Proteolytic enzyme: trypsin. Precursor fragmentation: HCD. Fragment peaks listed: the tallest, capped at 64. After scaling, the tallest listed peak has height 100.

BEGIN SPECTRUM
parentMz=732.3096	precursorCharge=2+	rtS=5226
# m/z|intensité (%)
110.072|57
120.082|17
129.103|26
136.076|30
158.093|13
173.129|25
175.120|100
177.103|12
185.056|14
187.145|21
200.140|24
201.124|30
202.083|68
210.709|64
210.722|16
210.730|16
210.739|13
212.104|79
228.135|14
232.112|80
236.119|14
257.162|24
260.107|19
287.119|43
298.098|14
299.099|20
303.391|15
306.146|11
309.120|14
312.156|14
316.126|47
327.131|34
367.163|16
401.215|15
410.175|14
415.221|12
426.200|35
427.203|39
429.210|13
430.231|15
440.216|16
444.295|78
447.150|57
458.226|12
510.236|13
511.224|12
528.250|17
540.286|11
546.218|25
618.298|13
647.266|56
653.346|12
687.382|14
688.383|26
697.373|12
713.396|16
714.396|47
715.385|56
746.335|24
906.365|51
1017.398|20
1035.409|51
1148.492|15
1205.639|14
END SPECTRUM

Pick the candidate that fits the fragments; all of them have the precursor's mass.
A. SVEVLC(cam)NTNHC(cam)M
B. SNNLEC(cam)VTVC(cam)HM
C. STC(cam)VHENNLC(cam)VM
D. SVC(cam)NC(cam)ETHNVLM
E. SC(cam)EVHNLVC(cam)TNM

The answer is B. The b and y ions that match come to 2 for A, 11 for B, 0 for C, 0 for D and 0 for E.

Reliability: confident
Assigned peaks: {"287.119": "y2+", "447.150": "y3+", "546.218": "y4+", "647.266": "y5+", "746.335": "y6+", "906.365": "y7+", "1035.409": "y8+", "1148.492": "y9+", "202.083": "b2+", "316.126": "b3+", "429.210": "b4+", "1017.398": "y8-H2O+", "185.056": "b2-NH3+", "299.099": "b3-NH3+", "401.215": "a4+", "110.072": "imm. H"}